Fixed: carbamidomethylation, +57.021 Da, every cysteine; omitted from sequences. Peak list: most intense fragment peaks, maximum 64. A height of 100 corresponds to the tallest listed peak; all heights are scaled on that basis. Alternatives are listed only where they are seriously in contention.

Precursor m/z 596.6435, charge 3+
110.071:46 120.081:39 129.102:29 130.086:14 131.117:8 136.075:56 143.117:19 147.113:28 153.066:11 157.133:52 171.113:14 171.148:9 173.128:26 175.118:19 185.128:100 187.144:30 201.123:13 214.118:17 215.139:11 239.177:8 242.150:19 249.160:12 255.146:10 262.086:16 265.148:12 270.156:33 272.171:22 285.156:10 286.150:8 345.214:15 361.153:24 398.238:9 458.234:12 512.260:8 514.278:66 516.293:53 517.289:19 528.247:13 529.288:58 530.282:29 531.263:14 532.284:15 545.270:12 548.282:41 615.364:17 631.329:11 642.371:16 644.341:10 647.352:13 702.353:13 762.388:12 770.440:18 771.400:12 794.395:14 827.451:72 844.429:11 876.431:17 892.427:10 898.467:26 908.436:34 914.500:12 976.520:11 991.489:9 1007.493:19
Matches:
1) LQQFGGASTAGGALPWAR: 0.90
Modified residues: none; Chemical formula: C80H122N24O23; Mass error: -1.6 ppm; Explained intensity: 18%; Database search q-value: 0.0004; Taxon: Mus musculus; Measured neutral mass: 1786.909 Da
Assignments: immonium F at 120.081 | y1 at 175.118 | b2 at 242.150 | y4^2+ at 265.148 | y4-NH3 at 512.260 | y4 at 529.288 | y5 at 642.371 | b7 at 702.353 | y8 at 827.451

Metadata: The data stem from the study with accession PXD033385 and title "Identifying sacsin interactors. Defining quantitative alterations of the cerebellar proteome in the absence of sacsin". Organisms in this study: Homo sapiens and Mus musculus. Conditions of this sample: strain: C57BL/6; material: cerebellum; genotype: Sacs knockout; extract: whole tissue lysate (8 M urea); method: Orbitrap Exploris 480. Digestion: trypsin. Acquired with HCD fragmentation.